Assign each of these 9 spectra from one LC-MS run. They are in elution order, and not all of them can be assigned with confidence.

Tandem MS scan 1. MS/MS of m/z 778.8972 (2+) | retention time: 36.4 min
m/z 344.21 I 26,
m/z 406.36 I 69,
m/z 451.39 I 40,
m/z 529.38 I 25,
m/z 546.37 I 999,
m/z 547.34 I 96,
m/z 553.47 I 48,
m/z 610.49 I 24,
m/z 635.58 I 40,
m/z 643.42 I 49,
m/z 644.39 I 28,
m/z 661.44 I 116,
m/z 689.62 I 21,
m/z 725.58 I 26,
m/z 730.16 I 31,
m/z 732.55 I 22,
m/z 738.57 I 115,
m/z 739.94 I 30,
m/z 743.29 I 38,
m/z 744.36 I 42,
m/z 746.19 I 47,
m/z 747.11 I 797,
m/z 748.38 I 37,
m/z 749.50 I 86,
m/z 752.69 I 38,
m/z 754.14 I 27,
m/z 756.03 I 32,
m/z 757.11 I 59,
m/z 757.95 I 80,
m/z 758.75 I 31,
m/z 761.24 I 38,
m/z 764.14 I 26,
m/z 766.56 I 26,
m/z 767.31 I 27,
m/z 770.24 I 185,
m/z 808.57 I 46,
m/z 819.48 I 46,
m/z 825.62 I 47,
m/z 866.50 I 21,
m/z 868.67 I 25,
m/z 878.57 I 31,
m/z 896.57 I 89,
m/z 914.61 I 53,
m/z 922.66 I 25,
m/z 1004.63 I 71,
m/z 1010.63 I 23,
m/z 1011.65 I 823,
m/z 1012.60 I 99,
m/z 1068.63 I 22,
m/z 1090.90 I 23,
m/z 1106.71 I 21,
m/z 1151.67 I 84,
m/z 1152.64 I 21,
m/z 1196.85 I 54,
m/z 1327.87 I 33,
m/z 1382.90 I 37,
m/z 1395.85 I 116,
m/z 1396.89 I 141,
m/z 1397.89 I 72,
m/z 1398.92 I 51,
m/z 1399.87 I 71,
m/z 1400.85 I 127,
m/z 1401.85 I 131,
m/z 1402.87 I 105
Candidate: [TMTpro]-TFGQSAN[Deamidated]GQWR 0.98
Calculated monoisotopic mass: 1555.7704 Da
Intensity explained: 55%
Annotated peaks:
546.37 → y4
1011.65 → b7
770.24 → precursor-H2O(2+)
661.44 → y5
738.57 → b4
1012.60 → b7 isotope
547.34 → y4 isotope
896.57 → b6
1151.67 → y10
1004.63 → y9
406.36 → b1
1196.85 → b9
643.42 → y5-H2O
553.47 → b2
825.62 → b5
819.48 → y7
808.57 → b5-NH3
1382.90 → b10
878.57 → b6-H2O
344.21 → y2-NH3
529.38 → y4-NH3
610.49 → b3
732.55 → y6
1068.63 → b8
1152.64 → y10 isotope

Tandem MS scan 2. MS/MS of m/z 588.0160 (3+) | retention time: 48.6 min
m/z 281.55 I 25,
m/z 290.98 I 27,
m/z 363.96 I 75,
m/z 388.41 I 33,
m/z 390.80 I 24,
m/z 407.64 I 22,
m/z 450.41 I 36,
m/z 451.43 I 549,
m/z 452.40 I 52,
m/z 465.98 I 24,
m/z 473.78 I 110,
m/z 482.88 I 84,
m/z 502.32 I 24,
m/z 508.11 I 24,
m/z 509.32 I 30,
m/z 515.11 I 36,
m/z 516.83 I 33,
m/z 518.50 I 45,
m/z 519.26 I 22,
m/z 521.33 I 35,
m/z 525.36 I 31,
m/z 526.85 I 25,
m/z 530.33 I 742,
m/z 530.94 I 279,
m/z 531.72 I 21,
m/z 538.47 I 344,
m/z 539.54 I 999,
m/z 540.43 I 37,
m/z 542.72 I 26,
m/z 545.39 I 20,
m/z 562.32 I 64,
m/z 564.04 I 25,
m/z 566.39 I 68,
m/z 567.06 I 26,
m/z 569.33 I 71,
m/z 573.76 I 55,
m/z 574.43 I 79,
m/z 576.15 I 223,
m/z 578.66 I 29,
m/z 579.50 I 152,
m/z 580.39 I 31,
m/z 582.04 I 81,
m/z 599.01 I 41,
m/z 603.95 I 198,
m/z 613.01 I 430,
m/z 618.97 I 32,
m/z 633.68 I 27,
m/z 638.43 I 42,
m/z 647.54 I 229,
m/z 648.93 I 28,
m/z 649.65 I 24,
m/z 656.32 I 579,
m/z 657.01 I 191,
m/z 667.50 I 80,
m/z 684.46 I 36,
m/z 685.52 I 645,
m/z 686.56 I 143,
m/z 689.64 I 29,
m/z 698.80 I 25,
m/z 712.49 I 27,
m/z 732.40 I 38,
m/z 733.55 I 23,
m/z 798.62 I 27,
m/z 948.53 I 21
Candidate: K[TMTpro]SDVETIFSK[TMTpro] 0.80; alternatively [TMTpro]-KSDVETIFSK[TMTpro] 0.10
Annotated peaks, assuming the first:
539.54 → b7(2+)
530.33 → b7-H2O(2+)
685.52 → y3
656.32 → b9(2+)
451.43 → y1
613.01 → b8(2+)
538.47 → y2
647.54 → b9-H2O(2+)
603.95 → b8-H2O(2+)
686.56 → y3 isotope
473.78 → b6-H2O(2+)
482.88 → b6(2+)
582.04 → precursor-H2O(3+)
667.50 → y3-H2O
452.40 → y1 isotope
450.41 → y5(2+)
798.62 → y4

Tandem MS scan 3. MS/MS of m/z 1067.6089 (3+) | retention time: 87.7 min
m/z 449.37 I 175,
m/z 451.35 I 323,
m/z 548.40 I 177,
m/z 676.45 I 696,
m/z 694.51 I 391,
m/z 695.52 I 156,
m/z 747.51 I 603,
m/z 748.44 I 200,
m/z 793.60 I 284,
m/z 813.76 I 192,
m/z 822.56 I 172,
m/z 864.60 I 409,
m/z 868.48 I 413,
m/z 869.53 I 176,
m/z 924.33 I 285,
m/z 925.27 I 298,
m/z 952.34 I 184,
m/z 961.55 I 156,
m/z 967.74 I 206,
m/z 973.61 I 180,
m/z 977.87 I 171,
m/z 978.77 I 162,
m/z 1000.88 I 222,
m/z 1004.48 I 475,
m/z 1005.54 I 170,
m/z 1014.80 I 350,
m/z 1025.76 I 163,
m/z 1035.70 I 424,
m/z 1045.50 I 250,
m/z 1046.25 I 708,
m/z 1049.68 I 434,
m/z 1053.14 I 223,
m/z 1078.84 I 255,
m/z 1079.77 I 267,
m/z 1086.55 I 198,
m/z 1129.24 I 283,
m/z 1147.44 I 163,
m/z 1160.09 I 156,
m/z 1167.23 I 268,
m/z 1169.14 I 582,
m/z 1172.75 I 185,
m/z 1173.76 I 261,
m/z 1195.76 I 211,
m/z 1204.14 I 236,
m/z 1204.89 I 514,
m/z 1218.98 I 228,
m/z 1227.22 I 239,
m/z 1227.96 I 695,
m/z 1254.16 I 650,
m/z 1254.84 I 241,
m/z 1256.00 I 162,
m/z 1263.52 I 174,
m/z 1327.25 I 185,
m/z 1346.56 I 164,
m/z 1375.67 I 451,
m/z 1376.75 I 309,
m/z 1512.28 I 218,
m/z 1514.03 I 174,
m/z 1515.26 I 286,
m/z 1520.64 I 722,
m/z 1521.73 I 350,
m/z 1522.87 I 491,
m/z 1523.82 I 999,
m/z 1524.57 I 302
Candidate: [TMTpro]-GSVQAPEISSN[Deamidated]SIK[TMTpro]DTLAVNEK[TMTpro] 0.50; alternatively none of these 0.50
Annotated peaks:
676.45 → b4
1227.96 → y17(2+)
1254.16 → b19(2+)
747.51 → b5
1169.14 → b17(2+)
1204.89 → b18(2+)
1004.48 → b14(2+)
1375.67 → b11 or b21(2+)
864.60 → y5
694.51 → y3
1014.80 → y13(2+)
451.35 → y1
793.60 → y4
1173.76 → b9
1078.84 → y7
1053.14 → b15-H2O(2+)
1195.76 → b18-H2O(2+)
748.44 → b5 isotope
1086.55 → b8
813.76 → y9(2+)
1327.25 → y19(2+)
973.61 → b7
548.40 → b3
449.37 → b2
1263.52 → y18(2+)
695.52 → y3 isotope

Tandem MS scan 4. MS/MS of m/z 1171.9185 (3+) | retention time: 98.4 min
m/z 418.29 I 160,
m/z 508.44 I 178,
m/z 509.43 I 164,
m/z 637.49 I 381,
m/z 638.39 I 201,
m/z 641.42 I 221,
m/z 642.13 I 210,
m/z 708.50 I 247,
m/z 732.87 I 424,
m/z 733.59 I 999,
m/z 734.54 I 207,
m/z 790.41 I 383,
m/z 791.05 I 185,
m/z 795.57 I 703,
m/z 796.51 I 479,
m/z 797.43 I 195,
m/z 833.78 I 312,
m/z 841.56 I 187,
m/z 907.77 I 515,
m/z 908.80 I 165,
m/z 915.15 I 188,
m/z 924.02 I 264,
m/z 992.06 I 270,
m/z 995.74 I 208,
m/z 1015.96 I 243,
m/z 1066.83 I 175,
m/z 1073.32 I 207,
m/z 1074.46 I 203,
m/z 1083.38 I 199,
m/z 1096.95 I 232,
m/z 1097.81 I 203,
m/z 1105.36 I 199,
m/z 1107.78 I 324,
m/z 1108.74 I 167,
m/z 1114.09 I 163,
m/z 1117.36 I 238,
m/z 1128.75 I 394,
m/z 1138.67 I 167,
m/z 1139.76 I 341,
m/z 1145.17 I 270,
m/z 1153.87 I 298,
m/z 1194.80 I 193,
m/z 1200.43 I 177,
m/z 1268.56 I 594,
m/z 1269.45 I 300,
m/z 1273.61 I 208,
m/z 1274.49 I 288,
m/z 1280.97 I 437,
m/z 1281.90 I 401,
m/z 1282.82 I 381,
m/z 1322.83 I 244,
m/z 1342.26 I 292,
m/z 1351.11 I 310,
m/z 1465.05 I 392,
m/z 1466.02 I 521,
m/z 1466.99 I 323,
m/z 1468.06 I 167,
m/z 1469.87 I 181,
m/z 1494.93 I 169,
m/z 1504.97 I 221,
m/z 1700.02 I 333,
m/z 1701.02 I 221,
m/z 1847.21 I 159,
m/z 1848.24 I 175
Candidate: [TMTpro]-LWTSASDQ[Deamidated]QM[Oxidation]TEFSNPSPSTSISAEGK[TMTpro] selected as M+2 0.40; alternatively [TMTpro]-LWTSASDQQM[Oxidation]TEFSN[Deamidated]PSPSTSISAEGK[TMTpro] selected as M+2 0.20; alternatively [TMTpro]-LWTSASDQQM[Oxidation]TEFSNPSPSTSISAEGK[TMTpro] selected as M+3 0.15; alternatively [TMTpro]-LWTSASDQQ[Deamidated]M[Oxidation]TEFSNPSPSTSISAEGK[TMTpro] selected as M+2 0.15
Annotated peaks, assuming the first:
795.57 → y5
1280.97 → y10
1465.05 → y12
790.41 → y13(2+)
637.49 → y3
1700.02 → b12
1107.78 → b17-H2O(2+)
833.78 → y14(2+)
924.02 → b13(2+)
708.50 → y4
1322.83 → b9
1015.96 → b15-H2O(2+)
1096.95 → y8
1701.02 → b12 isotope
995.74 → y7
1073.32 → b16(2+)
1097.81 → y8 isotope
638.39 → y3 isotope
1194.80 → b8
915.15 → b13-H2O(2+)
1469.87 → b10
508.44 → y2
1848.24 → b13 isotope
418.29 → b1
1847.21 → b13

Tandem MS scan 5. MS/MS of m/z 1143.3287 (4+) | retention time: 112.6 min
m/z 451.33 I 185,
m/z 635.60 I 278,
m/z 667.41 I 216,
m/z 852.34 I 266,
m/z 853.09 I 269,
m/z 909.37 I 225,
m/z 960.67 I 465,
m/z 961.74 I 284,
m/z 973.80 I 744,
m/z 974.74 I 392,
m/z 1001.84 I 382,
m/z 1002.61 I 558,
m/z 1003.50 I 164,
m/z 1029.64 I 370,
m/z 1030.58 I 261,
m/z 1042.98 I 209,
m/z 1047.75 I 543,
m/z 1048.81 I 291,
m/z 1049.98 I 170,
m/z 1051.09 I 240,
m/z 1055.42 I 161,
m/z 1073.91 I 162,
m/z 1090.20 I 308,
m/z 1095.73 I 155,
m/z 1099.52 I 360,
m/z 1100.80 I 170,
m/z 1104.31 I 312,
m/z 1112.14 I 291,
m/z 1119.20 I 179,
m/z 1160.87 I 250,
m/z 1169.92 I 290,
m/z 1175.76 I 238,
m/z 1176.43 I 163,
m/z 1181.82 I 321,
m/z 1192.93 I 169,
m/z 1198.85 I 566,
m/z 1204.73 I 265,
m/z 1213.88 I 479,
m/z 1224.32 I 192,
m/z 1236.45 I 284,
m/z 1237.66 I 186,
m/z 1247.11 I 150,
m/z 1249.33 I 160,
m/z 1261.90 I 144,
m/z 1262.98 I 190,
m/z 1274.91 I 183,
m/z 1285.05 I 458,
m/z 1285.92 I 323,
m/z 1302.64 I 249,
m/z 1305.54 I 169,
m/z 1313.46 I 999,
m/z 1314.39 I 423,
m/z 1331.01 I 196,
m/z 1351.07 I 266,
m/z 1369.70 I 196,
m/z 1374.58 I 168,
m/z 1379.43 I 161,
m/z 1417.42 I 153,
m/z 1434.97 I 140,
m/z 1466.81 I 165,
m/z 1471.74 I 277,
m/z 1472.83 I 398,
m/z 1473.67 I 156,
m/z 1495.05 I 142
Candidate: not identified

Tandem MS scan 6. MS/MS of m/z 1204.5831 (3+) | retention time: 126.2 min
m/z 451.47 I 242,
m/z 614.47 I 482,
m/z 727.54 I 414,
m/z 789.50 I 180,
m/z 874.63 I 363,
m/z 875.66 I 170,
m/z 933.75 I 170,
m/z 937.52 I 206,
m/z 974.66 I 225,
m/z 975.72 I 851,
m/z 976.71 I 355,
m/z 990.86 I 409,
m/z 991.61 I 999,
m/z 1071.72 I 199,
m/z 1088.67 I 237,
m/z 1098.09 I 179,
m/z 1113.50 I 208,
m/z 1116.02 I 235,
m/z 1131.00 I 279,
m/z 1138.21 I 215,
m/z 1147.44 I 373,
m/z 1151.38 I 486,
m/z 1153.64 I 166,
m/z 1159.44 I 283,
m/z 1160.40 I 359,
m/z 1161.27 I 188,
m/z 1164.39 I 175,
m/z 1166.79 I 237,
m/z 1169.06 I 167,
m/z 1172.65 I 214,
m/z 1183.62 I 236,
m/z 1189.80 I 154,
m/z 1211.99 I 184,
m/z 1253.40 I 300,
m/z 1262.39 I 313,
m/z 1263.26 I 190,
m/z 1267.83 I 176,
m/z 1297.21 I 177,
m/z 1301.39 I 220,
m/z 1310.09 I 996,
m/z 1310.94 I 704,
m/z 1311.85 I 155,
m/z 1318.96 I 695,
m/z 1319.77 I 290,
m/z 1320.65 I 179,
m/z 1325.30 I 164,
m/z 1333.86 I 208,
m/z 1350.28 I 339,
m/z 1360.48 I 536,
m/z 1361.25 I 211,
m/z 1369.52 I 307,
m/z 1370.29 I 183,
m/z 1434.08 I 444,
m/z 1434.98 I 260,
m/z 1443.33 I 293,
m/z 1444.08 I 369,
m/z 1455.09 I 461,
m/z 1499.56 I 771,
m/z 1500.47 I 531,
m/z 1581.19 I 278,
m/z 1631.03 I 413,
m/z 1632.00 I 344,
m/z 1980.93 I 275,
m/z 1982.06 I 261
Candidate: [TMTpro]-LGHMAC[Carbamidomethyl]MVEN[Deamidated]EC[Carbamidomethyl]EDPSQETITFLYK[TMTpro] 0.85; alternatively [TMTpro]-LGHMAC[Carbamidomethyl]MVENEC[Carbamidomethyl]EDPSQ[Deamidated]ETITFLYK[TMTpro] 0.05
Calculated monoisotopic mass: 3610.6949 Da
Intensity explained: 40%
Annotated peaks, assuming the first:
991.61 → b14(2+)
975.72 → y5
1499.56 → b23(2+)
614.47 → y2
727.54 → y3
1631.03 → y11
1147.44 → b17(2+)
874.63 → y4
976.71 → y5 isotope
1632.00 → y11 isotope
1262.39 → b19(2+)
1369.52 → b21(2+)
1443.33 → b22(2+)
1581.19 → b24(2+)
451.47 → y1
1088.67 → y6
974.66 → b6
1333.86 → b9
1071.72 → y6-NH3
1211.99 → b18(2+)
789.50 → b11(2+)
875.66 → y4 isotope
1189.80 → y7

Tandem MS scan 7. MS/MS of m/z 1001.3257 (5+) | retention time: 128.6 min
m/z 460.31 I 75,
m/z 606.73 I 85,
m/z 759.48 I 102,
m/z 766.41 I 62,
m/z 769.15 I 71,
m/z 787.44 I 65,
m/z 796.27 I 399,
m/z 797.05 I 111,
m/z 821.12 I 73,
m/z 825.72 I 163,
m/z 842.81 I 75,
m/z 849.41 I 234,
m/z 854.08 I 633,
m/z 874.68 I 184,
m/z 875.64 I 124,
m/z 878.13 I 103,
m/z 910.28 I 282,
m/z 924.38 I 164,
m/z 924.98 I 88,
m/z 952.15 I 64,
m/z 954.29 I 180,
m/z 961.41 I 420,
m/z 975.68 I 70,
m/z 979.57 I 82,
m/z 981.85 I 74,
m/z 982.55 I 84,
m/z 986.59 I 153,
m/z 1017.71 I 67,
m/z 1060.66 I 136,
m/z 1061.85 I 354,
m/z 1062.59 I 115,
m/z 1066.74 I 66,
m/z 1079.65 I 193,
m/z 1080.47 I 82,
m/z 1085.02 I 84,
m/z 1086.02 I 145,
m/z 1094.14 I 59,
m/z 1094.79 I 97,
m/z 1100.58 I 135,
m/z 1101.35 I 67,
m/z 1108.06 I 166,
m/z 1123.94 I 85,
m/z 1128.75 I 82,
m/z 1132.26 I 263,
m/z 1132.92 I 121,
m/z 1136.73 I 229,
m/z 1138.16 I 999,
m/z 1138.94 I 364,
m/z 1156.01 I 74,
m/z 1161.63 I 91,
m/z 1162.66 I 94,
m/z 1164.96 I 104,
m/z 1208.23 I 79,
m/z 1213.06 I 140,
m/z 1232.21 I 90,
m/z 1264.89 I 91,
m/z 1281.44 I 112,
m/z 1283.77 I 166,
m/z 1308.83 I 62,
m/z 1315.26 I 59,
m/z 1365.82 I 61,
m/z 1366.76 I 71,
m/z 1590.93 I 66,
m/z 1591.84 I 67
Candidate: [TMTpro]-LGEVVNTHGPVEPDK[TMTpro]DNIRQEPYTLPQGFTWDALDLGDR selected as M+2 0.85; alternatively none of these 0.15
Calculated monoisotopic mass: 4999.5601 Da
Intensity explained: 16%
Annotated peaks:
796.27 → y14(2+)
1136.73 → b8-H2O
1060.66 → y9
759.48 → y7
1161.63 → y10 or y20(2+)
606.73 → b9(2+)
1085.02 → y25(3+)
460.31 → y4
769.15 → b12(2+)
1591.84 → y14 isotope
1017.71 → b7
1590.93 → y14
1365.82 → y12

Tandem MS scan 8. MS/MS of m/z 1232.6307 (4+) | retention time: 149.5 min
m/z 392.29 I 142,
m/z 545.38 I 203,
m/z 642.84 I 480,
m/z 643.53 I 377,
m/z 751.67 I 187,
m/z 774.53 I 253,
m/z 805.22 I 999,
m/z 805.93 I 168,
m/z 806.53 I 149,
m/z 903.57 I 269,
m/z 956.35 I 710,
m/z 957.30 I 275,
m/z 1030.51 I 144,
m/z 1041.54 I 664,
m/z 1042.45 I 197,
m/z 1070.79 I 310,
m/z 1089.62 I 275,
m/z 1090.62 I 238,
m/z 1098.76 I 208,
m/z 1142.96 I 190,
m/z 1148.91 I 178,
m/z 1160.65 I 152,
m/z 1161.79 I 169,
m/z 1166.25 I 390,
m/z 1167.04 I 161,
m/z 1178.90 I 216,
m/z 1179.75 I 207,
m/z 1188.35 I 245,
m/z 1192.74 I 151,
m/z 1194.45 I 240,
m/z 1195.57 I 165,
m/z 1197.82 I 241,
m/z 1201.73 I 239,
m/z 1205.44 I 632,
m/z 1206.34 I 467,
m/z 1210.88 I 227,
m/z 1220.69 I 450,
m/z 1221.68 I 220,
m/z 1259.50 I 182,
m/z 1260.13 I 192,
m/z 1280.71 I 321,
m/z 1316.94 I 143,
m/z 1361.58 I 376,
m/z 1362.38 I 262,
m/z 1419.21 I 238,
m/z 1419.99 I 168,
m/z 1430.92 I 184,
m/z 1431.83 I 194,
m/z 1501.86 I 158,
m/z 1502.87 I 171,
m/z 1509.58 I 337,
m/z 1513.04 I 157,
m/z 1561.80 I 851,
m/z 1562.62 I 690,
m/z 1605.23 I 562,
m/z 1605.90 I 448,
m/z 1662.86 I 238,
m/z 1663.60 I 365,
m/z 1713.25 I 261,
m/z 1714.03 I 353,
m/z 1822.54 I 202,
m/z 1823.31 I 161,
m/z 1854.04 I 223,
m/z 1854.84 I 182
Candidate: [TMTpro]-SPGVEWEMPLATDSPTSDPTEVVN[Deamidated]GISSQPQVPFHPNLQK[TMTpro] selected as M+2 0.55; alternatively [TMTpro]-SPGVEWEMPLATDSPTSDPTEVVNGISSQPQ[Deamidated]VPFHPNLQK[TMTpro] selected as M+2 0.15; alternatively [TMTpro]-SPGVEWEMPLATDSPTSDPTEVVNGISSQ[Deamidated]PQVPFHPNLQK[TMTpro] selected as M+2 0.15
Annotated peaks, assuming the first:
805.22 → y11(2+)
1561.80 → y26(2+)
956.35 → y14(2+)
1041.54 → y26(3+)
1605.23 → y27(2+)
642.84 → y8(2+)
1220.69 → b8
1166.25 → y30(3+)
1361.58 → y22(2+)
1089.62 → b7
903.57 → y5
1713.25 → y29(2+)
774.53 → b5
1197.82 → y19(2+) or y31-H2O(3+)
1419.21 → y23(2+)
1090.62 → b7 isotope
1221.68 → b8 isotope
1098.76 → y17(2+)
545.38 → b7(2+)
1431.83 → b10 isotope
751.67 → b11(2+)
1430.92 → b10
1502.87 → b11 isotope
1501.86 → b11
1513.04 → y25(2+)
806.53 → y4
392.29 → b1

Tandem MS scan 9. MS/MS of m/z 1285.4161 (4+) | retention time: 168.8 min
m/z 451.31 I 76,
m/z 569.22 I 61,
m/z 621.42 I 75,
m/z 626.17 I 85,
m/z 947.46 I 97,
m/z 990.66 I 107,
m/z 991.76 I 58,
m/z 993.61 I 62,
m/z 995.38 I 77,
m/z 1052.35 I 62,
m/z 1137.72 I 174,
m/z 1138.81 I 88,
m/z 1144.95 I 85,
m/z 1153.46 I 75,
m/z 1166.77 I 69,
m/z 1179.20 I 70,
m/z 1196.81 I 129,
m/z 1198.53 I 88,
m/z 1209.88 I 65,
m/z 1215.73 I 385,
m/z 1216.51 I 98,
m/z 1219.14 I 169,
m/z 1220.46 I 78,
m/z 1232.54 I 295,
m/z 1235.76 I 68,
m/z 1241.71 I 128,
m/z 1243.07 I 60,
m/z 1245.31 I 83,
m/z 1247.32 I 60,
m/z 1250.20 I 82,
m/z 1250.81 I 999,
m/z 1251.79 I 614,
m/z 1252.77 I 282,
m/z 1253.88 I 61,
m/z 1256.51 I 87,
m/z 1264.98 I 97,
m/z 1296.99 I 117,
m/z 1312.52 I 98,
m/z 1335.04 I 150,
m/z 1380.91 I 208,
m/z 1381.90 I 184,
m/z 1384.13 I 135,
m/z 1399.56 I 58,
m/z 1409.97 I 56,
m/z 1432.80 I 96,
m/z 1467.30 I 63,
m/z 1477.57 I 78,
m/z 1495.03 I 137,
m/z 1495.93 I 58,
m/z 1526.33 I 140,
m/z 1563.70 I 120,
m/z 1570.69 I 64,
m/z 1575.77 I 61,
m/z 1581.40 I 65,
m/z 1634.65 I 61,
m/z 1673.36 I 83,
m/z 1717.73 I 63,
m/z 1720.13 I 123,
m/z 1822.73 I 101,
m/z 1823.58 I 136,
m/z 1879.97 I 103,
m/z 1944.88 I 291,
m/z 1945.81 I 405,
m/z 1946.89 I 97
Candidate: unidentified

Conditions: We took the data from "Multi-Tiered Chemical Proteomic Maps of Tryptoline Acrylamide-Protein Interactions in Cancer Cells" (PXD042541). The sample was taken from Homo sapiens. Sample details: strain: Ramos; material: cells. The protease here was trypsin. Fragmentation = CID. MS2 resolution: low (0.5 m/z tolerance).